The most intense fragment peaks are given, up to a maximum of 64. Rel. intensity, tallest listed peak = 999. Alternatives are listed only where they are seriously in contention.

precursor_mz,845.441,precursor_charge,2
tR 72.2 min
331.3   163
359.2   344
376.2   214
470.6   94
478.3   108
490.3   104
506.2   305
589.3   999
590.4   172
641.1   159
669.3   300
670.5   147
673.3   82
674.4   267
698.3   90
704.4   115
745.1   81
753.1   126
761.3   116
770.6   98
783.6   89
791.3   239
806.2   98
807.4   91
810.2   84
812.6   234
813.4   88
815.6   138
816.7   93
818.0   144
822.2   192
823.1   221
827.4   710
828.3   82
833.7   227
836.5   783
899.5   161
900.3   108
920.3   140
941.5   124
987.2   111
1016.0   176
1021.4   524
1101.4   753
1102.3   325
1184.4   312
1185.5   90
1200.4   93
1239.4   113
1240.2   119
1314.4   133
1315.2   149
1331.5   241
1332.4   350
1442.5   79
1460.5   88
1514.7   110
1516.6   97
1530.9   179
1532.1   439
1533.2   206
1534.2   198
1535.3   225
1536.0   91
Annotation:
  376.2 y1 +K[+229.1629]
  490.3 y2 +N
  589.3 y3 +V
  704.4 y4 +D
  791.3 y5 +S
  920.3 y6 +E
  1021.4 y7 +T
  1184.4 y8 +Y
  1331.5 y9 +F
  359.2 b1 +[+229.1629]-E
  506.2 b2 +F
  669.3 b3 +Y
  899.5 b5 +TE
  1101.4 b7 +SD
  1200.4 b8 +V
  1314.4 b9 +N
  478.3 a2
  641.1 a3
  836.5 p-H2O 2+
  590.4 y3 13C
  670.5 b3 13C
  900.3 b5 13C
  1102.3 b7 13C
  1185.5 y8 13C
Possible identities:
  [+229.1629]-EFYTESDVNK[+229.1629] (99%)
Molecular formula: C70[13C]8H118N14[15N]2O25; Calculated monoisotopic mass: 1688.8663 Da; Matched intensity: 52%; Cleavages seen: 9 of 9; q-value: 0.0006; Stretches of unproven order: none

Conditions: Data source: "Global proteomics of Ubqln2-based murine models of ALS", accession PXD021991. Organisms in this study: Homo sapiens and Mus musculus. Conditions of this sample: material: hippocampus; tmt channels: Ubqln2 knockout and wild type littermates mixed; method: TMT10-plex SPS-MS3, Orbitrap Fusion; fraction: 11. Digestion was done with trypsin. Fragmentation by CID. Fragment masses are of low resolution, good to about 0.5 m/z.